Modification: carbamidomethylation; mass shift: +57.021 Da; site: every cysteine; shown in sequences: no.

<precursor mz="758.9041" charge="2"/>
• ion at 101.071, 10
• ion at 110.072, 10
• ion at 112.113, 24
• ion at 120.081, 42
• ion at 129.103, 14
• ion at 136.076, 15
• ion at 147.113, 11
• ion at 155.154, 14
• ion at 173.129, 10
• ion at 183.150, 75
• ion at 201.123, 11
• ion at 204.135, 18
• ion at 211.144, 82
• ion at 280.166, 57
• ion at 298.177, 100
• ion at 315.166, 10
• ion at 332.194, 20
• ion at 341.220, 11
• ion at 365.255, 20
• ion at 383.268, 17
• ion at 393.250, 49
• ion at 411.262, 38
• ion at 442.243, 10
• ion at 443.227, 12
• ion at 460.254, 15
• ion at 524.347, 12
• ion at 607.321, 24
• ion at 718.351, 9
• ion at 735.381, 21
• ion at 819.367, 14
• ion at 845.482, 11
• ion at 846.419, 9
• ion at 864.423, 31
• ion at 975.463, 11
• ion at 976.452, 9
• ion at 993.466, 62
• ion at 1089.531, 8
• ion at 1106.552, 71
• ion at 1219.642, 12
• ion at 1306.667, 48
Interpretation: [+26.0157]-IASILEEQFQQGK
Reliability: 0.90
Lower-ranked matches: none found
Calculated mass: 1515.7933 Da
Precursor error: +0.2 ppm
Backbone bonds with an ion: 11 of 12
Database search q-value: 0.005
Precursor neutral mass: 1515.794 Da
Residues whose order the peaks leave open: I1-A2
Explained peaks: y1 at 147.113, y2 at 204.135, y3 at 332.194, y4 at 460.254, y5 at 607.321, y6 at 735.381, y7 at 864.423, y8 at 993.466, y9 at 1106.552, y10 at 1219.642, y11 at 1306.667, b2 at 211.144, b3 at 298.177, b4 at 411.262, b5 at 524.347, y1-H2O at 129.103, y3-NH3 at 315.166, y4-H2O at 442.243, y4-NH3 at 443.227, y6-NH3 at 718.351, y7-H2O at 846.419, y8-H2O at 975.463, y9-NH3 at 1089.531, b3-H2O at 280.166, b4-H2O at 393.250, a1 at 112.113, a2 at 183.150, a4 at 383.268, int SI-CO at 173.129, int SI at 201.123, immonium Q at 101.071, immonium F at 120.081

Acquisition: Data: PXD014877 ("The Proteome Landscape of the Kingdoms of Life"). The proteins underwent trypsin digestion. MS instrument: Q Exactive | fragmentation: HCD.